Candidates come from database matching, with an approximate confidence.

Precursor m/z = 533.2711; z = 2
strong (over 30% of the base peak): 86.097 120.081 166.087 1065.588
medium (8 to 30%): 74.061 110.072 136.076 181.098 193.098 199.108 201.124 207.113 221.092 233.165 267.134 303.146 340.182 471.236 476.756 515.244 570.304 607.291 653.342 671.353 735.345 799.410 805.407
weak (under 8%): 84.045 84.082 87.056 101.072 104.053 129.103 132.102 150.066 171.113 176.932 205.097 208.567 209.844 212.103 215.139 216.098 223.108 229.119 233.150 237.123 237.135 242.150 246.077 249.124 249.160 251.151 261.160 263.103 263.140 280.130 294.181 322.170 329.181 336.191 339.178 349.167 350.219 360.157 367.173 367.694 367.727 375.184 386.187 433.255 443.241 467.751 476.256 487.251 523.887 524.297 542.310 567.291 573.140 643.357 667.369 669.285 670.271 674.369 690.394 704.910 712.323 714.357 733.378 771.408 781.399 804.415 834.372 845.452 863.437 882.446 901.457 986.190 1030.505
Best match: GYIHVTQTF
Match confidence: 0.99
Modified residues: none; Formula: C50H72N12O14; Precursor mass error: -1.4 ppm; Cleavages seen: 6 of 8; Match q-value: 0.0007; Order taken from the database: G1-Y2, I3-H4
Ion assignments:
mz,ion
74.061,Imm-T
84.045,Imm-Q-NH3
86.097,Imm-L/I
101.072,Imm-Q
110.072,Imm-H
120.081,Imm-F
136.076,Imm-Y
166.087,y1
193.098,a2
201.124,int VT
221.092,b2
237.135,int HV
249.124,y2-H2O
251.151,int IH
267.134,y2
329.181,int VTQ
350.219,int IHV
443.241,a4
471.236,b4
542.310,a5
570.304,b5
643.357,a6
653.342,b6-H2O
671.353,b6
714.357,y6-H2O
781.399,b7-H2O
799.410,b7
845.452,y7
882.446,b8-H2O

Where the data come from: Sample origin: Homo sapiens. Experimental condition: material: lung tumor tissue; clinical group: non-small cell lung carcinoma; extract: MHC class I immunoprecipitation (W6/32), eluted peptides. No protease step here; the peptides were measured undigested. Analysis was carried out on orbitrap.